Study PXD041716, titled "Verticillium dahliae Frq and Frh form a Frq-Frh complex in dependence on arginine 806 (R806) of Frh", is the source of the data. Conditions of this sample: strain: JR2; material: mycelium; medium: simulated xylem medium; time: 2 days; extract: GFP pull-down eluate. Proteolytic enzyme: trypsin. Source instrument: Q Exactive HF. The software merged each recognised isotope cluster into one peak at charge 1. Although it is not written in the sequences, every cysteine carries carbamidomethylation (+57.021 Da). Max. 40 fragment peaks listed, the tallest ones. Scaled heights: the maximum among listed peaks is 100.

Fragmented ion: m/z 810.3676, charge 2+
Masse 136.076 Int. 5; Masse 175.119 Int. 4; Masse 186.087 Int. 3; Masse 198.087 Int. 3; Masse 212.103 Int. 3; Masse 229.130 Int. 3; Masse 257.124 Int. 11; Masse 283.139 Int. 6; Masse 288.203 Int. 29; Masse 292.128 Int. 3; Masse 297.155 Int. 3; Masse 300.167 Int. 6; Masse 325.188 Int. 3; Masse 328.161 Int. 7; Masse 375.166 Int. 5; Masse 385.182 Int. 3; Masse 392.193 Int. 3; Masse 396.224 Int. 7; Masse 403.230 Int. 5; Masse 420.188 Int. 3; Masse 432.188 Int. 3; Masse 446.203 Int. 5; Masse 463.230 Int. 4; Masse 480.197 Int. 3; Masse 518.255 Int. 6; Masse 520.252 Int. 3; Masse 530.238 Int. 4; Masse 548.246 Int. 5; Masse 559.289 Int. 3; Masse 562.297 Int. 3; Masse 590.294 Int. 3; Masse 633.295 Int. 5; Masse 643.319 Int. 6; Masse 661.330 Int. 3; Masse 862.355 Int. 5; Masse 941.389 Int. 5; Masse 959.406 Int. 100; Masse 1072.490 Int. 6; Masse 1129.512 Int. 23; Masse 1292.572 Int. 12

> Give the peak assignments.
175.119 y1+ +R | 288.203 y2+ +L | 403.230 y3+ +D | 518.255 y4+ +D | 862.355 y8+ | 959.406 y9+ +P | 1072.490 y10+ +L | 1129.512 y11+ +G | 1292.572 y12+ +Y | 257.124 b4+ | 328.161 b5+ +A | 548.246 b7+ +YG | 661.330 b8+ +L | 941.389 y9-H2O+ | 530.238 b7-H2O+ | 643.319 b8-H2O+ | 229.130 a4+ | 300.167 a5+ | 520.252 a7+ | 186.087 int AGG | 212.103 int PGG | 292.128 int GAY | 325.188 int GLPG | 136.076 imm Y

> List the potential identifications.
#1 AAGGAYGLPGGDDDDLR [high, 99%]